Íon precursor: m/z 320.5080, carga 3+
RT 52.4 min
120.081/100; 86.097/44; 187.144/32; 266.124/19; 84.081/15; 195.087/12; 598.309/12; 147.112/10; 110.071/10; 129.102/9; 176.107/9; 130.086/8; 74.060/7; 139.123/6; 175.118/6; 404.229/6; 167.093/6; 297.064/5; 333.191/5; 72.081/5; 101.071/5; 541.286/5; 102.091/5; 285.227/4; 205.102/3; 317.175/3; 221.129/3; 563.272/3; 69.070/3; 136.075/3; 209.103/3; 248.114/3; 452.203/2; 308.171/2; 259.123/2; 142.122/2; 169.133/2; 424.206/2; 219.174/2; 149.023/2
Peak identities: 147.112 y1, 74.060 y1^2+, 333.191 y2, 404.229 y3, 541.286 y4, 598.309 y5, 129.102 y1-18, 130.086 y1-17, 221.129 a2, 167.093 internal GH-28, 195.087 internal GH, 209.103 internal HA, 266.124 internal GHA, 308.171 internal IGH, 452.203 internal GHAW, 84.081 immonium K-17, 86.097 immonium L/I, 110.071 immonium H, 120.081 immonium F
Suggested sequence: FTIGHAWK, near certain, 99%
Mods: none; Precursor mass error: -0.3 ppm; Intensity explained: 72%; Bonds covered: 5 of 7; Source protein: Prolyl endopeptidase (W8GKU3); Residues: 591-598; Protein's organism: Schistosoma mansoni

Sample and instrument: The sample was prepared from Schistosoma mansoni. Sample details: material: male head; time: adult, 45 days after mouse infection; sex: male. The peptides result from digestion with trypsin.